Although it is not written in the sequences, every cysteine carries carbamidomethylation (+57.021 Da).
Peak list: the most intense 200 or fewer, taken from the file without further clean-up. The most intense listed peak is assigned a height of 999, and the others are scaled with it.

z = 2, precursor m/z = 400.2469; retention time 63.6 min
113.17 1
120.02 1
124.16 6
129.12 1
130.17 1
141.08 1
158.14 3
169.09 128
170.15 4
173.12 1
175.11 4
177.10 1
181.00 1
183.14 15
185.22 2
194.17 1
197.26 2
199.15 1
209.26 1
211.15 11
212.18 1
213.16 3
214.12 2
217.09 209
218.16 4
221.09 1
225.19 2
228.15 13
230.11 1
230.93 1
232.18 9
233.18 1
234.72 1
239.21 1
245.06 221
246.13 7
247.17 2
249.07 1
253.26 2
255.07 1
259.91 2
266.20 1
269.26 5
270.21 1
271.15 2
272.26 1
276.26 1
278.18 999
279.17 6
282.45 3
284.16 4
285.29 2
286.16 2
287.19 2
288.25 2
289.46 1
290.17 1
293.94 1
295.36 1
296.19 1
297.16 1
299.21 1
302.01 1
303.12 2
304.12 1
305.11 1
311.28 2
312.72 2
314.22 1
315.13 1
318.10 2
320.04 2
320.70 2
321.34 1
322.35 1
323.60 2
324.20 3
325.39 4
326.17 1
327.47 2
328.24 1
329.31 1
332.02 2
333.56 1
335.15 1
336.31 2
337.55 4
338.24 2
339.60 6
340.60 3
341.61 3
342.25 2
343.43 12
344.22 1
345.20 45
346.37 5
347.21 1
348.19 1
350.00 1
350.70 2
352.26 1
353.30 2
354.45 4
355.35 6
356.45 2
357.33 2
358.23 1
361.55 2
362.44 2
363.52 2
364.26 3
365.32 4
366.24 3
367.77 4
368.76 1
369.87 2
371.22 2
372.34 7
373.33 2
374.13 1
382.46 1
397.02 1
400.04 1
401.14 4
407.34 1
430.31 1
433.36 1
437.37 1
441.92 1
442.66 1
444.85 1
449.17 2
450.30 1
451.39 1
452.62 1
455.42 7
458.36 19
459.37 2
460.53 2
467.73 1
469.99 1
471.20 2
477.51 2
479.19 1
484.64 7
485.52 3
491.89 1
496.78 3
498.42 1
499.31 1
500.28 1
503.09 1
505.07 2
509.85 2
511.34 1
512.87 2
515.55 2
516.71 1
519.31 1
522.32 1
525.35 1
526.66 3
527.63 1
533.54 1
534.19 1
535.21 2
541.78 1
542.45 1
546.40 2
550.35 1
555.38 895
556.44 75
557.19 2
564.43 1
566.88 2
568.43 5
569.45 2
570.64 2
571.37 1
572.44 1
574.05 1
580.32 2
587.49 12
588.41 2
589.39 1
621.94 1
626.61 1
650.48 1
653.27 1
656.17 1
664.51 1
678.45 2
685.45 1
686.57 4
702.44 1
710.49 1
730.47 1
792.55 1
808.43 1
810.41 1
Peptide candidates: {"LMPILGR": "high, 99%"}
Chemical formula: C36H66N10O8S | Calculated mass: 798.4786 Da | Error: +0.8 ppm | Share of listed intensity explained: 81% | Cleavages seen: 2 of 6 | Protein: Large ribosomal subunit protein uL1 (rplA, Q600J7) | Order taken from the database: L1-M2, P3-I4, L5-R7
Assignments:
345.20: y(3)
555.38: y(5)
278.18: y(5)(2+)
245.06: b(2)
217.09: a(2)
556.44: y(5) 13C

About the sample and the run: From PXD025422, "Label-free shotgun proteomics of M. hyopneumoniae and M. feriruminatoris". Species listed for the study: Mesomycoplasma hyopneumoniae 232 and Mycoplasma feriruminatoris. Recorded for this sample: strain: 232; material: cells; medium: Hayflick medium without glucose with 0.5% sodium pyruvate; time: 48 h growth. Protein digestion was performed with trypsin. Acquisition: CID on LTQ Orbitrap Velos. Fragment tolerance: 0.5 m/z.